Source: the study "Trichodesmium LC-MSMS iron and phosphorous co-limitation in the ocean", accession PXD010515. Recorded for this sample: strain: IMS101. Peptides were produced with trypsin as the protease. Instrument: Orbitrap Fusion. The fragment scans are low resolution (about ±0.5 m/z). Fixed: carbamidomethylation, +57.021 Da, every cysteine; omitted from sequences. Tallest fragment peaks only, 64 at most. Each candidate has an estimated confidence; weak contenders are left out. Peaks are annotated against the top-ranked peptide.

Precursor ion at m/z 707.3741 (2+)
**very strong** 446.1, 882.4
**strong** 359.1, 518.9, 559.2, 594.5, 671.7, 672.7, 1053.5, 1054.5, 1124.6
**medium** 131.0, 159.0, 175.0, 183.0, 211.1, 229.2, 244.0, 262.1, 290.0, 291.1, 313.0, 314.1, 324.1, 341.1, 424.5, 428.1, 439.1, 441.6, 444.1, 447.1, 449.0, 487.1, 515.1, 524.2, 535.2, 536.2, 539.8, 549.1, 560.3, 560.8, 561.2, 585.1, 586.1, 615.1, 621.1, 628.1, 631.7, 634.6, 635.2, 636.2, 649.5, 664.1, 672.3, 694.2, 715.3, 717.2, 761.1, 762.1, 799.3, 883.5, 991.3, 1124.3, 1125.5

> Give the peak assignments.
{"446.1": "y4", "882.4": "y8", "359.1": "y3", "559.2": "y5", "1053.5": "y10", "1054.5": "y10 isotope", "1124.6": "y11", "883.5": "y8 isotope", "159.0": "b2", "341.1": "y3-H2O", "515.1": "b6-NH3", "447.1": "y4 isotope", "262.1": "y2", "672.3": "y6", "131.0": "a2", "1125.5": "y11 isotope", "244.0": "y2-H2O", "428.1": "y4-H2O", "290.0": "b3"}

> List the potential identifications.
1) SAMAGNPLLISPDK 99%

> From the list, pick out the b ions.
b2 and b3.